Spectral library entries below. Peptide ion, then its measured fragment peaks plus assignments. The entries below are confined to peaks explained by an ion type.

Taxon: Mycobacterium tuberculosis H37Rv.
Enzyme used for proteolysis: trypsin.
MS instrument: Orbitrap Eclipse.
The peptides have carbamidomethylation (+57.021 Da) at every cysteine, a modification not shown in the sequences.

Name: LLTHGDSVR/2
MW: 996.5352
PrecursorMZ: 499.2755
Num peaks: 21
110.071 19 H immonium
175.118 22 y1
195.087 4 internal-HG
199.180 50 a2
211.119 6 internal-TH-CO
227.175 20 b2
230.112 7 y4-NH3(2+)
239.113 20 internal-TH
335.666 100 y6(2+)
361.219 28 y3
377.184 15 y7-H2O(2+)
386.190 79 y7(2+)
433.725 9 y8-H2O(2+)
442.732 29 y8(2+)
476.244 8 y4
490.269 10 p-H2O(2+)
533.266 97 y5
670.326 58 y6
754.349 5 y7-NH3
771.372 88 y7
884.453 8 y8
Confidence: 99%

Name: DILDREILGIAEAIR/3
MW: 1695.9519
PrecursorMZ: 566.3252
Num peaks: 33
143.118 10 internal-LG-CO
171.114 3 internal-LG
173.092 3 internal-AE-CO
175.119 17 y1
201.089 5 internal-AE
201.124 76 a2
229.120 10 b2
271.179 4 y2-NH3
272.125 4 internal-AEA
288.202 5 y2
359.241 28 y3
385.211 3 internal-IAEA
488.284 41 y4
514.265 8 internal-LDRE
542.296 3 y5-NH3
559.322 100 y5
613.338 3 b5
620.873 12 y11(2+)
672.407 13 y6
678.387 14 y12(2+)
714.380 6 a6
725.921 4 y13-H2O(2+)
729.427 90 y7
734.929 93 y13(2+)
742.375 39 b6
827.458 13 a7
842.510 18 y8
855.458 48 b7
940.552 5 a8
968.541 13 b8
997.572 4 a9
1025.561 65 b9
1138.645 6 b10
Confidence: 99%